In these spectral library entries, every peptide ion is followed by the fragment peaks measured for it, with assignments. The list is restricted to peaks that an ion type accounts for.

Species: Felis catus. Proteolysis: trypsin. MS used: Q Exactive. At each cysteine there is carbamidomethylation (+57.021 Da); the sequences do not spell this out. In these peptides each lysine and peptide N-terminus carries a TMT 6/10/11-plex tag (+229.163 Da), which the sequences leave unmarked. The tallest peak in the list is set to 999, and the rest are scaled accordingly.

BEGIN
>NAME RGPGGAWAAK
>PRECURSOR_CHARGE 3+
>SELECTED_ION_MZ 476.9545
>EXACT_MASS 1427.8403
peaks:
• [159.092, 999] immonium W
• [230.170, 577] cleaved tag
• [290.184, 103] b4-H2O^2+
• [327.698, 63] b5^2+
• [363.217, 100] b6^2+
• [376.276, 521] y1
• [386.271, 56] b1
• [426.266, 78] b2-NH3
• [447.313, 588] y2
• [456.257, 192] b7^2+
• [491.775, 153] b8^2+
• [518.350, 526] y3
• [654.391, 62] b5
• [697.431, 195] a6
• [704.427, 79] y4
• [708.399, 223] b6-NH3
• [725.427, 175] b6
END
Certainty: secure, 99%

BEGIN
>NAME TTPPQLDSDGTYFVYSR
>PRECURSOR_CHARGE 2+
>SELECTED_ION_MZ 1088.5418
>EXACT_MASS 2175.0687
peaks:
• [120.081, 173] immonium F
• [136.076, 297] immonium Y
• [158.092, 69] y1-NH3
• [175.119, 320] y1
• [226.119, 207] PQ internal
• [230.170, 877] cleaved tag
• [262.149, 76] y2
• [303.223, 257] a1
• [323.171, 181] PPQ internal
• [331.218, 866] b1
• [404.271, 312] a2
• [408.189, 65] y3-NH3
• [414.255, 190] b2-H2O
• [425.213, 74] y3
• [432.267, 999] b2
• [436.256, 73] PPQL internal
• [551.278, 101] PPQLD internal
• [671.351, 64] y5
• [754.422, 235] b5
• [872.914, 585] y15^2+
• [982.530, 220] b7
• [992.487, 908] y8
• [1080.020, 69] prec-NH3^2+
• [1184.596, 89] b9
• [1194.545, 613] y10
• [1309.553, 204] y11
• [1422.634, 190] y12
• [1647.736, 94] y14
END
Certainty: secure, 99%

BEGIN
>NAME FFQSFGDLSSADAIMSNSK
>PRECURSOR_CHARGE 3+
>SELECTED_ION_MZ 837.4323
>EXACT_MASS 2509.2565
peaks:
• [101.071, 165] immonium Q
• [120.081, 999] immonium F
• [159.077, 134] SA internal
• [201.123, 130] LS internal
• [229.118, 449] DL internal
• [230.171, 870] cleaved tag
• [349.244, 114] a1
• [361.136, 143] SSAD internal
• [376.276, 577] y1
• [377.238, 284] b1
• [463.309, 431] y2
• [524.306, 127] b2
• [577.352, 219] y3
• [652.367, 344] b3
• [664.385, 479] y4
• [739.398, 330] b4
• [795.424, 409] y5
• [796.421, 412] y5 isotope
• [943.478, 130] b6
• [1058.516, 744] b7
END
Certainty: probable, 90%

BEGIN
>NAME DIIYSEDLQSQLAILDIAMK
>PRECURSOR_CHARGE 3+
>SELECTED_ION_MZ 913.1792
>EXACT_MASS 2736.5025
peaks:
• [101.071, 325] immonium Q
• [136.076, 607] immonium Y
• [198.087, 145] QS-H2O internal
• [216.098, 150] QS internal
• [229.118, 108] DL internal
• [230.170, 764] cleaved tag
• [242.148, 176] LQ internal
• [329.182, 146] LQS internal
• [332.108, 138] SED internal
• [376.276, 954] y1
• [458.277, 140] b2
• [495.171, 141] YSED internal
• [507.320, 552] y2
• [571.365, 551] b3
• [578.353, 612] y3
• [691.441, 246] y4
• [734.419, 412] b4
• [803.446, 121] b5-H2O
• [806.459, 501] y5
• [821.449, 174] b5
• [919.544, 468] y6
• [950.494, 143] b6
• [1065.535, 999] b7
• [1103.662, 164] y8
• [1178.592, 340] b8
• [1306.649, 151] b9
END
Certainty: secure, 99%